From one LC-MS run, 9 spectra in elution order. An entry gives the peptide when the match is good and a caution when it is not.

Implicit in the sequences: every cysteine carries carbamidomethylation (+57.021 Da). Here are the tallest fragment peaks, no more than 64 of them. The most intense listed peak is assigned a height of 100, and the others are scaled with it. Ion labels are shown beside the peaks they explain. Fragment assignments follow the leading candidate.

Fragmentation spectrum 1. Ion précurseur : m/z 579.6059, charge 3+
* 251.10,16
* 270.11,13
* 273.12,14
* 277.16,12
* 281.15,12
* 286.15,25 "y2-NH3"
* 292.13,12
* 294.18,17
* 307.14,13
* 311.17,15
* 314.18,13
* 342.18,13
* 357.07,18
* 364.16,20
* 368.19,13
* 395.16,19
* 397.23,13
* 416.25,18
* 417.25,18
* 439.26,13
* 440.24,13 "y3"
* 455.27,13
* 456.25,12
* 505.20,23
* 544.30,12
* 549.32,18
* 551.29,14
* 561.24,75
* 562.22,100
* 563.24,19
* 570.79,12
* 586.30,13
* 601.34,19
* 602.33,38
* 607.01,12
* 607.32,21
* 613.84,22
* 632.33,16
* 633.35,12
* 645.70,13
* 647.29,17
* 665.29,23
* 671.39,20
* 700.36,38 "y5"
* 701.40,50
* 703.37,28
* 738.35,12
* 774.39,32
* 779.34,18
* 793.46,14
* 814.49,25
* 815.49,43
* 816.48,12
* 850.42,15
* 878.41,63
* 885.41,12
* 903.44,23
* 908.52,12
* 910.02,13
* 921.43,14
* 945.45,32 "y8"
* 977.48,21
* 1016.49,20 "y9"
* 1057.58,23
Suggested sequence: ALEDAGYAGSTPYHQR picked at isotope +1 - 60%

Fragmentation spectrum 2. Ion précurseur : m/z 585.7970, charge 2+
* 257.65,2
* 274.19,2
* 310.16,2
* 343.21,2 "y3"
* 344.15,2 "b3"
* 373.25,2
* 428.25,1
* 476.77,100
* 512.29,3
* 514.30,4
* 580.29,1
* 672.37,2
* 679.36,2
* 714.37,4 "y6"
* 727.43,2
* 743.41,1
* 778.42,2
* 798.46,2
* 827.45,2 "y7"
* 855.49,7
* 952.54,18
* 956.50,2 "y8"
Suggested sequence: DVEISFHPAR - 85%
Bond coverage: 4 of 9

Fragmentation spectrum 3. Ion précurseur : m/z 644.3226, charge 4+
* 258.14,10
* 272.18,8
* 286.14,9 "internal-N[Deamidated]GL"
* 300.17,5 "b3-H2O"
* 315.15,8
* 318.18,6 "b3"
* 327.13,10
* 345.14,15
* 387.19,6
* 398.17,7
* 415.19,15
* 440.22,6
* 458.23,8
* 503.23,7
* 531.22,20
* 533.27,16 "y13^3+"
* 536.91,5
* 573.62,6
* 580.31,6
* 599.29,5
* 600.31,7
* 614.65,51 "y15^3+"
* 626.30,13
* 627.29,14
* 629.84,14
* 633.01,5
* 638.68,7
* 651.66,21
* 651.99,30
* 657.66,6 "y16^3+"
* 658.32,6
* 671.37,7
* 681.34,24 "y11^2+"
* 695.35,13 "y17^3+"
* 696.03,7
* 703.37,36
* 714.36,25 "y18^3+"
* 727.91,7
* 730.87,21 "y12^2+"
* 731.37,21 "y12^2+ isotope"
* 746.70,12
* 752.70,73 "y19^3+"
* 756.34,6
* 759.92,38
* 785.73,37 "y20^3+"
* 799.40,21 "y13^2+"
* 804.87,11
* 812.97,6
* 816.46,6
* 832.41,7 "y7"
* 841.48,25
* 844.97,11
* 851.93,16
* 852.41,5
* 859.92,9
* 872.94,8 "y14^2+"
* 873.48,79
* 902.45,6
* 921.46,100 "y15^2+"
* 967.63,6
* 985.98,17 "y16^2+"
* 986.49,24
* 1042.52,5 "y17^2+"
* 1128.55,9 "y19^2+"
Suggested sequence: AFVN[Deamidated]GLEPFHVEMLRPQGNFNR picked at isotope +1 - 85%
Bond coverage: 11 of 21

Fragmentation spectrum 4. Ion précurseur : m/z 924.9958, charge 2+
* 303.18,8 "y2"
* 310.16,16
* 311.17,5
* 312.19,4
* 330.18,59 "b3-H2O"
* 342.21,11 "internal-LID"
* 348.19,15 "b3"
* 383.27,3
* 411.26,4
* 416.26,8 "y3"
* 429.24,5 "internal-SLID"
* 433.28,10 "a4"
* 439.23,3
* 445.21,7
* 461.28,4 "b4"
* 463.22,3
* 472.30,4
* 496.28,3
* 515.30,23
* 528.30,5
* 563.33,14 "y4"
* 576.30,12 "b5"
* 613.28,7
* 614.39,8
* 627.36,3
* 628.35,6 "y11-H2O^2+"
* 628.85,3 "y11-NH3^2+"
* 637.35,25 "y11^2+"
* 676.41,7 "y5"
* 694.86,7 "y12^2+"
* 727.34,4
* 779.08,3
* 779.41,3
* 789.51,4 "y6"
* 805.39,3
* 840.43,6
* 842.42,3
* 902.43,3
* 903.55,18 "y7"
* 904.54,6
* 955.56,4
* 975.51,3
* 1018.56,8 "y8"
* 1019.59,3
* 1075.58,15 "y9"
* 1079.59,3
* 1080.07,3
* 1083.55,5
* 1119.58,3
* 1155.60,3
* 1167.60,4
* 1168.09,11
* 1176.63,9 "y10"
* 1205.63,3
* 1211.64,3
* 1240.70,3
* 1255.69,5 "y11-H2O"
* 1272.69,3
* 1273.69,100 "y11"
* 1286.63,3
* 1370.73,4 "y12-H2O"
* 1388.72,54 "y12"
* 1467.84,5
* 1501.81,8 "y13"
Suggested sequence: FSLIDPTGN[Deamidated]NIIFIQR - 85%; FSLIDPTGNN[Deamidated]IIFIQR - 15%
These differ only in where the modification sits.
Bond coverage: 12 of 15

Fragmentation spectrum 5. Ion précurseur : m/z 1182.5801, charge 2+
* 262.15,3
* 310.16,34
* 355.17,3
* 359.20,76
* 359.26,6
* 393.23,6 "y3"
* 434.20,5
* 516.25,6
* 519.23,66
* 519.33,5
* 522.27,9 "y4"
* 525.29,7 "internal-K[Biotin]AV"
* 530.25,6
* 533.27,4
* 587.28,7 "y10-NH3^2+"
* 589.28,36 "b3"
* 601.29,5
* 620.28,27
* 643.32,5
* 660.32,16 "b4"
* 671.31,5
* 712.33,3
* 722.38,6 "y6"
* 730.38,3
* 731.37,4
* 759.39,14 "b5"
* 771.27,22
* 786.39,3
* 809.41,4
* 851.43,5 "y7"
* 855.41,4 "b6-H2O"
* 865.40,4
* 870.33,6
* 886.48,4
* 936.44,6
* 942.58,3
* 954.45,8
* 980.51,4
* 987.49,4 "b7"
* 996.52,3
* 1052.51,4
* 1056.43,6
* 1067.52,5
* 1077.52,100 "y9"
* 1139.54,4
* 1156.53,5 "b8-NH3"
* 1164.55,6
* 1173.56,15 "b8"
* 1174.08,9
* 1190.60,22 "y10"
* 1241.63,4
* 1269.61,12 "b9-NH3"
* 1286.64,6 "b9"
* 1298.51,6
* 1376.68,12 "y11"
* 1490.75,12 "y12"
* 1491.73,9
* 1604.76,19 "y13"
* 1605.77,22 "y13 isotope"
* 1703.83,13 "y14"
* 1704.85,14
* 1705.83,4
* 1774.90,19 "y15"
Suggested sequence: SFK[Biotin]AVNNWLPEETVEAFR picked at isotope +1 - 90%
Bond coverage: 11 of 17

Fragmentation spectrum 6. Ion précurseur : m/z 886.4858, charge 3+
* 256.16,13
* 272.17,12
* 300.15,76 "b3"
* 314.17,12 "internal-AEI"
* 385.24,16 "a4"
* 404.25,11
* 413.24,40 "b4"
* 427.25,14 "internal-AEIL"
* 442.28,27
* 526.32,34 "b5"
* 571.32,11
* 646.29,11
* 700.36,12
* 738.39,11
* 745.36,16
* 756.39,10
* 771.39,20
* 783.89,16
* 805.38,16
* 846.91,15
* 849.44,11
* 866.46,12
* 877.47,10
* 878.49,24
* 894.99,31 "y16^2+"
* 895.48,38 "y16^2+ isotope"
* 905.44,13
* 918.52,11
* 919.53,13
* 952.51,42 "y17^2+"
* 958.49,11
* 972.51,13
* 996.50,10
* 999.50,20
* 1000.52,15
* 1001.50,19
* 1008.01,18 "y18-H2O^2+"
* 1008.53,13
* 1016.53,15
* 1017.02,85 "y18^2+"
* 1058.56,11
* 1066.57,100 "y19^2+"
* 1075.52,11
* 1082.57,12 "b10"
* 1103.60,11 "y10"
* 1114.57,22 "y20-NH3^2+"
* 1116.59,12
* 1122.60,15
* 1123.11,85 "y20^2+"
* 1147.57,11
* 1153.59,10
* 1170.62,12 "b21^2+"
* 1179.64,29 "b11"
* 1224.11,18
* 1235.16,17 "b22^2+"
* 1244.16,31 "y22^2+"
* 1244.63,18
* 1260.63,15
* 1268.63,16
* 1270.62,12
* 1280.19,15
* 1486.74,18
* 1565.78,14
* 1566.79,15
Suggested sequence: VAEILVEN[Deamidated]GRPVEFGQALFRIEVA - 75%

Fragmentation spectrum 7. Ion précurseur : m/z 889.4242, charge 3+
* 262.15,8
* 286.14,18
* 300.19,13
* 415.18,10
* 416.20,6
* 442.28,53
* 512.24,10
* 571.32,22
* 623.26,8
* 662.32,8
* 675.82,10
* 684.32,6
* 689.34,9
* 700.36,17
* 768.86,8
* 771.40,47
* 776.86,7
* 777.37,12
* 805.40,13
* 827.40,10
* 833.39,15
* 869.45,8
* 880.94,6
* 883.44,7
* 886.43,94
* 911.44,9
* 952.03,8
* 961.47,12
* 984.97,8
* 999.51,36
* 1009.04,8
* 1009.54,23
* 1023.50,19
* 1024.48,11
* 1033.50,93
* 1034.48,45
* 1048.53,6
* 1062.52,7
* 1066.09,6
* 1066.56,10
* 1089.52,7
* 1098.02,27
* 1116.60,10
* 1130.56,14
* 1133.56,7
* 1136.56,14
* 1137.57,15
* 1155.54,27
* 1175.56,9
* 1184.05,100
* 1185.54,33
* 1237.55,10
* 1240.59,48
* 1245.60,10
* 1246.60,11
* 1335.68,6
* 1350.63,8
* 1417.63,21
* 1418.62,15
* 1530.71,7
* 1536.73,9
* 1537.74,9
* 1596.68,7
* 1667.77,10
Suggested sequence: no confident match

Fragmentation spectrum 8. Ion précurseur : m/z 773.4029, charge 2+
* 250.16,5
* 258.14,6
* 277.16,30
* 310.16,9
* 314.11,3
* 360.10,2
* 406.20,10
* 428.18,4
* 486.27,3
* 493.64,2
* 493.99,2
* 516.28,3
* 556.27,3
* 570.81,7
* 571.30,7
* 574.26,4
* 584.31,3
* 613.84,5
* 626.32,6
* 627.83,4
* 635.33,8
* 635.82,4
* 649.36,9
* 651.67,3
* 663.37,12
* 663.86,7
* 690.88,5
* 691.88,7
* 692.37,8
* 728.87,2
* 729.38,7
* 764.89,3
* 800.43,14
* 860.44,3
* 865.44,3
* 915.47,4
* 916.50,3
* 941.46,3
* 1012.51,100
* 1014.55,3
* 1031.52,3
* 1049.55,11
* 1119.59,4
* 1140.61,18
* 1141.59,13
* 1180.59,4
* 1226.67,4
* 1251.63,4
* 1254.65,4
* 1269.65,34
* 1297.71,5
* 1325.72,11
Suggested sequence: no reliable match

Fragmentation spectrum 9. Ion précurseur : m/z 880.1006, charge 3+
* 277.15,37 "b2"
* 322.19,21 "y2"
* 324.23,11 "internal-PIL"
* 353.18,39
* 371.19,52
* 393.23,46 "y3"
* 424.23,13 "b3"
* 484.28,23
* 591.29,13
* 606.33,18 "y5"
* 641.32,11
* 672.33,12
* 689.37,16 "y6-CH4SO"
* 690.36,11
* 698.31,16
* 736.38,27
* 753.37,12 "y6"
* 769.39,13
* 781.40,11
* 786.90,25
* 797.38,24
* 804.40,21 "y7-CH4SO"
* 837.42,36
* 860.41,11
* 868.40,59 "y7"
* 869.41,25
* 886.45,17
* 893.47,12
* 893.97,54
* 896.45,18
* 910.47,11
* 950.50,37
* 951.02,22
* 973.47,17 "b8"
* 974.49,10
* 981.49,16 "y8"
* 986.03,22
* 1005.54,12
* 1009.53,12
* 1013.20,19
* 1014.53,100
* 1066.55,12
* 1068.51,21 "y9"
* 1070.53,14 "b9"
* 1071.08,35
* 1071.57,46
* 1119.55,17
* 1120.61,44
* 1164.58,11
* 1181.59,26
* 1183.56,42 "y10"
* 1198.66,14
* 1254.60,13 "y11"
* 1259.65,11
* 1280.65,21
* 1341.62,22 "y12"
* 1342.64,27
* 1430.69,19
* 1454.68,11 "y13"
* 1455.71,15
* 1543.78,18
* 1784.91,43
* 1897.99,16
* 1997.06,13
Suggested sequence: LYFYDSIAPILSADSIDM[Oxidation]NVAFR picked at isotope +1 - 99%
Bond coverage: 15 of 22

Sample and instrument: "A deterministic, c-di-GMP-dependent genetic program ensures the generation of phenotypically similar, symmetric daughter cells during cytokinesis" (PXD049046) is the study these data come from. organism=Myxococcus xanthus. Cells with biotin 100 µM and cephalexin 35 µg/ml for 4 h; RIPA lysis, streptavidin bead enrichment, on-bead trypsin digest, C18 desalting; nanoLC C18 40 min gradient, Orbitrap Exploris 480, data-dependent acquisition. Conditions of this sample: material: cells; treatment: biotin 100 µM and cephalexin 35 µg/ml; time: 4 h; medium: 1% CTT liquid medium; extract: streptavidin enrichment of biotinylated proteins, on-bead tryptic digest. Peptides were produced with trypsin as the protease. Fragmentation by HCD; spectra measured on Orbitrap Exploris 480.